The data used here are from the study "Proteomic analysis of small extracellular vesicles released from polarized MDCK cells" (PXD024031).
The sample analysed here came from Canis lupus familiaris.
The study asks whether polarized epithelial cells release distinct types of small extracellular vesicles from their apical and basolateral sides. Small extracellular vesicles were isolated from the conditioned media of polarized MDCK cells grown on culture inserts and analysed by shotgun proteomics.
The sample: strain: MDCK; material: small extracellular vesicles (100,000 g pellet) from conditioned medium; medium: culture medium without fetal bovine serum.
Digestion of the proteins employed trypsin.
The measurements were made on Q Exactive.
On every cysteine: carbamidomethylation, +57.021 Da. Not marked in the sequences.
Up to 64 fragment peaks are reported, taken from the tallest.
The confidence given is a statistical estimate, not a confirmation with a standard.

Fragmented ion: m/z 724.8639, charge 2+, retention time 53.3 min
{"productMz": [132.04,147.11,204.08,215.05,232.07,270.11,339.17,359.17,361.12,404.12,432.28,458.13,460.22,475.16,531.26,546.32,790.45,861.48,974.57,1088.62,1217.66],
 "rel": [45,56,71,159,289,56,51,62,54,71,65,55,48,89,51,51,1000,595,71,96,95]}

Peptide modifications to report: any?
No reportable modification.

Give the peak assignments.
147.11 -> y1 +K, 432.28 -> y4 +TAL, 546.32 -> y5 +N, 790.45 -> y7 +PF, 861.48 -> y8 +A, 974.57 -> y9 +L, 1088.62 -> y10 +N, 1217.66 -> y11 +E, 232.07 -> b2 +AC, 361.12 -> b3 +E, 475.16 -> b4 +N, 458.13 -> b4-NH3, 204.08 -> a2, 359.17 -> int. PFN, 404.12 -> int. CEN, 460.22 -> int. PFNT, 531.26 -> int. PFNTA

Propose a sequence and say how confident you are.
ACENLAPFNTALK
Match probability: 99%